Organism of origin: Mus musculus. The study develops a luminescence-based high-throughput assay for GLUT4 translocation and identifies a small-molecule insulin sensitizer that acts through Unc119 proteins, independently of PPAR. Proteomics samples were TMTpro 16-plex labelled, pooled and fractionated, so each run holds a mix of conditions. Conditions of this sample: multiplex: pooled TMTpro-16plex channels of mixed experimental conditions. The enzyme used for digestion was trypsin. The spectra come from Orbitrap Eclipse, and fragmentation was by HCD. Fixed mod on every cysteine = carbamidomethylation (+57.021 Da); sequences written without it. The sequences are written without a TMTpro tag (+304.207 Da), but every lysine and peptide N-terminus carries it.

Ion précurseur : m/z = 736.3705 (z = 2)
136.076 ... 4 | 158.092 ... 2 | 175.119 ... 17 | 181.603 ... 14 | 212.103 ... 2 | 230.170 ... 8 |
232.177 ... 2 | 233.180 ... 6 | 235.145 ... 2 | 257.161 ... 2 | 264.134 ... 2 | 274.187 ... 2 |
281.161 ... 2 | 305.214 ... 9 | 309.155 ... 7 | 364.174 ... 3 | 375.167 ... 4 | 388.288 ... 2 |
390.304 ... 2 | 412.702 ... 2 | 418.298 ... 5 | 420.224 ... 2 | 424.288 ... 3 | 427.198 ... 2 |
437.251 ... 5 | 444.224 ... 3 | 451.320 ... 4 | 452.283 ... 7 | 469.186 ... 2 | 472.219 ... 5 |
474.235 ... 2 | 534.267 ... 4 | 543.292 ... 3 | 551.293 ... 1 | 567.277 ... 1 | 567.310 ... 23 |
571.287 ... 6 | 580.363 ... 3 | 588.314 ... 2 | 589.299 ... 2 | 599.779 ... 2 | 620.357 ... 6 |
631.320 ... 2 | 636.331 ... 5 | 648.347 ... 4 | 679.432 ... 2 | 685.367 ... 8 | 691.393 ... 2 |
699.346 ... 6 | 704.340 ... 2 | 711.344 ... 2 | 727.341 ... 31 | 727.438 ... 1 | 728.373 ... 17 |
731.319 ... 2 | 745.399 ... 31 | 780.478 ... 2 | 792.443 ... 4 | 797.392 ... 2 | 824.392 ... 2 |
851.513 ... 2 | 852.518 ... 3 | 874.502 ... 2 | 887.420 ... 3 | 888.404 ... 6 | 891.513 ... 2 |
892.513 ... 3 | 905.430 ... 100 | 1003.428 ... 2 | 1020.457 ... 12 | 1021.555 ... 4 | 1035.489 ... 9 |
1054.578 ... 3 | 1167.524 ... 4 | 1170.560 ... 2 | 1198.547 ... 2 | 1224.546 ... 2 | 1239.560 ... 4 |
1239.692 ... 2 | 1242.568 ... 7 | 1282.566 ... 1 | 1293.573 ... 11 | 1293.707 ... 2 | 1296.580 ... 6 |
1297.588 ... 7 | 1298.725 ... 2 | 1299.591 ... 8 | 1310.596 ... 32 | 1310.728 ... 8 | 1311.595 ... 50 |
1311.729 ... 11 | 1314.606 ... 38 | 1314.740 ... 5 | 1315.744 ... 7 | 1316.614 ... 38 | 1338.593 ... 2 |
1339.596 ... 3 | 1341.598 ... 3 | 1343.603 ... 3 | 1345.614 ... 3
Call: FDCPPNYVR [99%]
Chemical formula: C60[13C]7H99N15[15N]2O18S
Theoretical neutral mass: 1470.7250 Da
Intensity explained: 46%
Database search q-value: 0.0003
Protein's organism: Mus musculus
Order not fixed by the main ion series: none
Labelled peaks: y1 = 175.12 | y2 = 274.19 | y3 = 437.25 | y4 = 551.29 | y5 = 648.35 | y6 = 745.40 | y7 = 905.43 | y8 = 1020.46 | b1 = 452.28 | b2 = 567.31 | b3 = 727.34 | b4 = 824.39 | b6 = 1035.49 | b7 = 1198.55 | y1-NH3 = 158.09 | y2-NH3 = 257.16 | y3-NH3 = 420.22 | y4-NH3 = 534.27 | y5-NH3 = 631.32 | y6-NH3 = 728.37 | y7-NH3 = 888.40 | y8-NH3 = 1003.43 | a1 = 424.29 | a3 = 699.35 | a7 = 1170.56 | internal PN = 212.10 | internal PPN = 309.16 | internal PNY = 375.17 | internal CPPN = 469.19 | internal PPNY = 472.22 | internal PNYV = 474.24 | internal PPNYV = 571.29 | imm(Y) = 136.08 | tag ion = 305.21